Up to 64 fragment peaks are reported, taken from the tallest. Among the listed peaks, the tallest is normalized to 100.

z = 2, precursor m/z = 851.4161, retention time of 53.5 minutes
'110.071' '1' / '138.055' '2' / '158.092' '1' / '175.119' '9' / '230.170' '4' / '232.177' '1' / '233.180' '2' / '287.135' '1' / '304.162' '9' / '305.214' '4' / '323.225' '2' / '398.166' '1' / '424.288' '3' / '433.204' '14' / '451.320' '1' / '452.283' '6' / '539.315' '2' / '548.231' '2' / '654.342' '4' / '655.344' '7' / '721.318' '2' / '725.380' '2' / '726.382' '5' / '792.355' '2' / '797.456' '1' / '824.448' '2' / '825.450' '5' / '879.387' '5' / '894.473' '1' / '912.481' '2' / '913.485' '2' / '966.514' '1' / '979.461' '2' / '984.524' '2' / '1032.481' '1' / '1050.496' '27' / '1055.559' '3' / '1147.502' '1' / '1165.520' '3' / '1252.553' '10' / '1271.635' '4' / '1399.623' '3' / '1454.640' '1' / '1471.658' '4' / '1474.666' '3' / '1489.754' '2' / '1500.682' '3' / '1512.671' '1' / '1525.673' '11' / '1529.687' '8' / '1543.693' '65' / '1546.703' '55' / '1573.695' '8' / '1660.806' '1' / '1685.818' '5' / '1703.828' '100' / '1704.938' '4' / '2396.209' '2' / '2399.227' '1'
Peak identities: 175.12 is y1 +R | 304.16 is y2 +E | 433.20 is y3 +E | 548.23 is y4 +D | 452.28 is b1 +(+304.21)-F | 539.32 is b2 +S | 654.34 is b3 +D | 725.38 is b4 +A | 824.45 is b5 +V | 158.09 is y1-NH3 | 287.14 is y2-NH3 | 424.29 is a1 | 305.21 is tag ion
Proposed peptide: (+304.21)-FSDAVSAATDEER [90%]
Formula: C65[13C]7H113N17[15N]2O28 | Theoretical neutral mass: 1700.8178 Da | Share of listed intensity explained: 14% | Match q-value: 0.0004 | Precursor neutral mass: 1700.818 Da

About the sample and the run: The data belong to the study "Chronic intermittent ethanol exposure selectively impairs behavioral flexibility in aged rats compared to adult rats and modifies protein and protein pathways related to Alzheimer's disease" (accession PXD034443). The material is from Rattus norvegicus. Digestion enzyme: trypsin. Data acquired on Q Exactive HF.